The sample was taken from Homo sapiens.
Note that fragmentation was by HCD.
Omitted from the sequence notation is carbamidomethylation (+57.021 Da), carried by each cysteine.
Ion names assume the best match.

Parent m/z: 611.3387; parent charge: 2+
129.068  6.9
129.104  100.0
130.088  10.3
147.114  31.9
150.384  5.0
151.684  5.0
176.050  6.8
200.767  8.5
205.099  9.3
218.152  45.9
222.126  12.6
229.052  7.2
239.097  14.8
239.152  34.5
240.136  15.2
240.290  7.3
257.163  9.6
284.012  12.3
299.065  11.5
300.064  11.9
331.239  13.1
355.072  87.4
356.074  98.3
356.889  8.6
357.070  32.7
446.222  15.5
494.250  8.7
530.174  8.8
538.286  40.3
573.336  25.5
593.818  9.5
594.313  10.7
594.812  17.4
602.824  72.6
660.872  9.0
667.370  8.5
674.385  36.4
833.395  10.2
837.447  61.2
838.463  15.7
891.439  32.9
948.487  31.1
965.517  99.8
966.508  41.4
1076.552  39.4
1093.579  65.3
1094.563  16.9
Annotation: {"y1 +K": 147.114, "y2 +A": 218.152, "y3 +L": 331.239, "y5 +NQ": 573.336, "y6 +T": 674.385, "y7 +Y": 837.447, "y8 +Q": 965.517, "y9 +Q": 1093.579, "b2 +KQ": 257.163, "b7": 891.439, "b7²⁺": 446.222, "b9²⁺ +LA": 538.286, "y1-H2O": 129.104, "y1-NH3": 130.088, "y8-NH3": 948.487, "y9-NH3": 1076.552, "b2-H2O": 239.152, "b2-NH3": 240.136, "b8-NH3²⁺": 494.250, "precursor-NH3²⁺": 602.824}
Putative peptide: KQQYTNQLAK
Chance of being right: 99%
Theoretical neutral mass: 1220.6513 Da
Explained intensity: 62%
Backbone bonds with an ion: 8 of 9
Protein match: Syntaxin-7 (STX7, O15400)
Residues: 55-64
Order not fixed by the main ion series: N6-Q7